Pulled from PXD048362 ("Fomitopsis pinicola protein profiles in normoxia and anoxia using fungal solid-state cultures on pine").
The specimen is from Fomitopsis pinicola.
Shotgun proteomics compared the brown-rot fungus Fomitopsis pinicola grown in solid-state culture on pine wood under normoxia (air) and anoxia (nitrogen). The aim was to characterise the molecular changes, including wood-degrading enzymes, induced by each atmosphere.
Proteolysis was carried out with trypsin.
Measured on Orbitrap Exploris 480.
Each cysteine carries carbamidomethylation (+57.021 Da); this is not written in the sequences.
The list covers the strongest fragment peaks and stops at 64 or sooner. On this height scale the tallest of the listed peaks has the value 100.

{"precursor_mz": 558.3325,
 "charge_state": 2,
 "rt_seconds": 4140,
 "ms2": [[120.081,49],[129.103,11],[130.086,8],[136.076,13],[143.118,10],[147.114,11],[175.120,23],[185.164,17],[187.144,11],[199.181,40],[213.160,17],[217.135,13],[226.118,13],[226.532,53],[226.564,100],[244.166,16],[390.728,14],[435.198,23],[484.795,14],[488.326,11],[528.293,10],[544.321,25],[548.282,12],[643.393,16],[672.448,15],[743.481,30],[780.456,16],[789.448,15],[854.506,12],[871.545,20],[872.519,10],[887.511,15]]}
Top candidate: FPQALALSIR
Conf.: 0.99
Mods: none
Error: +0.5 ppm
Intensity explained: 28%
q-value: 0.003
From protein: 26S proteasome regulatory subunit RPN1 (FOMPIDRAFT_160092, S8FGC2)
Residues: 290-299
Observed mass: 1114.650 Da
Stretches of unproven order: L5-A6, L7-I9
Assigned peaks: 120.08 [Imm-F] | 743.48 [y(7)] | 175.12 [y(1)] | 871.55 [y(8)] | 672.45 [y(6)] | 484.80 [y(9)^2] | 217.14 [a(2)] | 854.51 [y(8)-17] | 488.33 [y(4)]